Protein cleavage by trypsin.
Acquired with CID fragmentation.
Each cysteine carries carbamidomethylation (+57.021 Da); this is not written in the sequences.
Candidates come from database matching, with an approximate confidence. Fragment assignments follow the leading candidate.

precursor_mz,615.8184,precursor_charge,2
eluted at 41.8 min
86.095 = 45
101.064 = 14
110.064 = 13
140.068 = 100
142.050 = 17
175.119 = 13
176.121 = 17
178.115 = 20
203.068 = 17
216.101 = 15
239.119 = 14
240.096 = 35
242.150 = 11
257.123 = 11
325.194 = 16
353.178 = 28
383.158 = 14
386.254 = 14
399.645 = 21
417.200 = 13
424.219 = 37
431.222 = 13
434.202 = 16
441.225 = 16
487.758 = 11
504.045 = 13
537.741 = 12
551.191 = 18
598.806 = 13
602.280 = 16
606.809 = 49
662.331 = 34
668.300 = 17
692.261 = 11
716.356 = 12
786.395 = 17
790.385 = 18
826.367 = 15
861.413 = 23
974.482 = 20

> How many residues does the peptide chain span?
10 amino acid residues.

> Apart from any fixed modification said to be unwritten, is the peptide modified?
The answer is no.

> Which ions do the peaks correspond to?
175.12 -> y1 | 662.33 -> y5 | 790.39 -> y6 | 861.41 -> y7 | 431.22 -> y7(2+) | 487.76 -> y8(2+) | 257.12 -> b2 | 239.12 -> b2-18 | 240.10 -> b2-17 | 353.18 -> b3-17 | 424.22 -> b4-17 | 606.81 -> p-18(2+) | 86.10 -> immonium L/I

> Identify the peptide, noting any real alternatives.
1. QQIAQDIMQR, probability 0.90

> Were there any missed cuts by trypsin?
Zero.

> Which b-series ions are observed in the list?
b2.

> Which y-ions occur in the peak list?
y1, y5, y6, y7 and y8.